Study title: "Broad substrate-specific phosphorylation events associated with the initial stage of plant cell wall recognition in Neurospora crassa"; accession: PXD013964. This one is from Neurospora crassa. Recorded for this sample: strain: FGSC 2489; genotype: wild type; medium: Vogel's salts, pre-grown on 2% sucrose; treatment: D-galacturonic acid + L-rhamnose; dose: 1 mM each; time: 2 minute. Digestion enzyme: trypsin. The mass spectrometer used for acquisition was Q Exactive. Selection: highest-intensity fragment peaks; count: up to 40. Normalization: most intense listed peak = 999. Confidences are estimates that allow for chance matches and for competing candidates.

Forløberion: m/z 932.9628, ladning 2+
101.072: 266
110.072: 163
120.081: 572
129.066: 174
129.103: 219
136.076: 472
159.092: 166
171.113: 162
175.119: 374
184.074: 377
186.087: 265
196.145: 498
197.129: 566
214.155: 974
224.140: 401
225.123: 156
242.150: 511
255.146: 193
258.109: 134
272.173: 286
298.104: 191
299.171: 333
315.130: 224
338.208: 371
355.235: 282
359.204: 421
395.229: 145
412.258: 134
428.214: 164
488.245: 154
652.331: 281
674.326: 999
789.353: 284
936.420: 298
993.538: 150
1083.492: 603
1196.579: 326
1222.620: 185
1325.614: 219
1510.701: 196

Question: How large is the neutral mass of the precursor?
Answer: In daltons, 1863.911, from (m/z − 1.00728) × 2.

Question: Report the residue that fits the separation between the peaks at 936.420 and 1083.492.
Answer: The interval measures 147.072 and matches phenylalanine (F), residue mass 147.068.

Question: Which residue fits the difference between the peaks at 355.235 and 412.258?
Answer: The gap comes to 57.023. The residue that fits is glycine (G), residue mass 57.021.

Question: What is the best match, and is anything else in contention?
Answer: QLLGQEIFFDWESPR
Estimated probability: 0.99

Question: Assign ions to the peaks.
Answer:
| m/z | ion |
|---|---|
| 101.072 | a1 |
| 120.081 | imm(F) |
| 159.092 | imm(W) |
| 171.113 | internal-LG |
| 175.119 | y1 |
| 186.087 | internal-GQ |
| 214.155 | a2 |
| 224.140 | b2-H2O |
| 225.123 | b2-NH3 |
| 242.150 | b2 |
| 255.146 | y2-NH3 |
| 258.109 | internal-QE |
| 272.173 | y2 |
| 299.171 | internal-LGQ |
| 315.130 | internal-GQE |
| 338.208 | b3-NH3 |
| 355.235 | b3 |
| 359.204 | y3 |
| 395.229 | b4-NH3 |
| 412.258 | b4 |
| 428.214 | internal-LGQE |
| 488.245 | y4 |
| 652.331 | b6-NH3 |
| 674.326 | y5 |
| 789.353 | y6 |
| 936.420 | y7 |
| 1083.492 | y8 |
| 1196.579 | y9 |
| 1325.614 | y10 |
| 1510.701 | y12 |

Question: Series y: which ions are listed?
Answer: y1, y2, y3, y4, y5, y6, y7, y8, y9, y10 and y12.

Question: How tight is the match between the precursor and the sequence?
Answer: The calculated m/z equals 932.9651; accordingly, the error equals -2.4 ppm.